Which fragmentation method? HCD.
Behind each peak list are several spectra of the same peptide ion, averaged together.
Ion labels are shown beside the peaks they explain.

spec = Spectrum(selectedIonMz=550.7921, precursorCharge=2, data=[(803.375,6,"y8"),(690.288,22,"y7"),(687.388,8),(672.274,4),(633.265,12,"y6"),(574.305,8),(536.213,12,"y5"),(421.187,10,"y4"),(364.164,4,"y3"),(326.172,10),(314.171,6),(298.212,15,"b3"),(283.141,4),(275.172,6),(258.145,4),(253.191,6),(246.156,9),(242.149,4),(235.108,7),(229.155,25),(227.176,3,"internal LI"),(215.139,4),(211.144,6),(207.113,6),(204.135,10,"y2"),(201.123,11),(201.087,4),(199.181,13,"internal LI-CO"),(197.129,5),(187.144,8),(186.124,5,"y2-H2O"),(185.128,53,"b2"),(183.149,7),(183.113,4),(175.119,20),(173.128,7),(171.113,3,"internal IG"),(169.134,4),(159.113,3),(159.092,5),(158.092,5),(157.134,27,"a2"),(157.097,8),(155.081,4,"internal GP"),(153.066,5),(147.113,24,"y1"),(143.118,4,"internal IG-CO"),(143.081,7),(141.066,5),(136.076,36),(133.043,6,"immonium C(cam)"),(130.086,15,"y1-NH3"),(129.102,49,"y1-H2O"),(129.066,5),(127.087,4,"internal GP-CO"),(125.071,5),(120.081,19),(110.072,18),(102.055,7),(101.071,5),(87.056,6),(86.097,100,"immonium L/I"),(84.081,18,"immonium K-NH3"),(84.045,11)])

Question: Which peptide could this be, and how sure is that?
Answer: IALIGPN(deam)GC(cam)GK [secure]

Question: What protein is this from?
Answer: ATP-binding protein Uup (uup, P43672), residues 348 to 358.

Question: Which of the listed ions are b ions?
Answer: b2 and b3.

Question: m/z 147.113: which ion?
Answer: At m/z 147.113: y1, corresponding to the last residue (K), charge 1+.

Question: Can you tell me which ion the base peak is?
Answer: m/z 86.097 is labelled immonium L/I, which refers to the immonium ion of leucine or isoleucine.